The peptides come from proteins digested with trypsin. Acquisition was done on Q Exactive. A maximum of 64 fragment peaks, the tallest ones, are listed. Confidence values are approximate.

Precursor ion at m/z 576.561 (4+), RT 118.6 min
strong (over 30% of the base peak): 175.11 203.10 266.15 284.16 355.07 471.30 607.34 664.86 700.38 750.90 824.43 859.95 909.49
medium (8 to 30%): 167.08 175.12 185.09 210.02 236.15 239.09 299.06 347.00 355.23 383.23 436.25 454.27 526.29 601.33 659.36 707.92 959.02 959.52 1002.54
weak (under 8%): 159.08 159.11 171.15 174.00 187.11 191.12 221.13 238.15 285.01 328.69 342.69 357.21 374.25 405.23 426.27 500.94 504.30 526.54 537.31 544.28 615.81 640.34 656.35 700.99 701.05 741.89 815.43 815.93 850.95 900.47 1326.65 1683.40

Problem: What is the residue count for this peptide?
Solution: 22 amino acid residues.

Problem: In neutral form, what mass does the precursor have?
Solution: A neutral mass of 2302.215 Da follows from (m/z − 1.00728) × 4.

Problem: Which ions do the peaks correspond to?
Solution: 159.11 internal-SV-CO | 175.11 a2 | 175.12 y1 | 185.09 b2-H2O | 187.11 internal-SV | 203.10 b2 | 236.15 y4 2+ | 266.15 internal-PSV-H2O | 284.16 internal-PSV | 357.21 internal-SVVA | 374.25 y3 | 383.23 internal-PSVV | 405.23 y11 3+ | 454.27 internal-PSVVA | 471.30 y4 | 500.94 y14 3+ | 601.33 internal-PSVVAF | 607.34 y11 2+ | 656.35 y12-NH3 2+ | 659.36 y6 | 664.86 y12 2+ | 700.38 y13 2+ | 741.89 y14-H2O 2+ | 750.90 y14 2+ | 815.43 y15-H2O 2+ | 815.93 y15-NH3 2+ | 824.43 y15 2+ | 850.95 y16-H2O 2+ | 859.95 y16 2+ | 909.49 y17 2+ | 959.02 y18 2+ | 959.52 y18 2+ 13C | 1002.54 y19 2+

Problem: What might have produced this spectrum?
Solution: TTPSVVAFTADGERLVGMPAKR
P(correct): 99%

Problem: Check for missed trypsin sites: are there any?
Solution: Uncut after R14 and K21; total 2.

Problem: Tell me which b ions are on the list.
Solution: b2.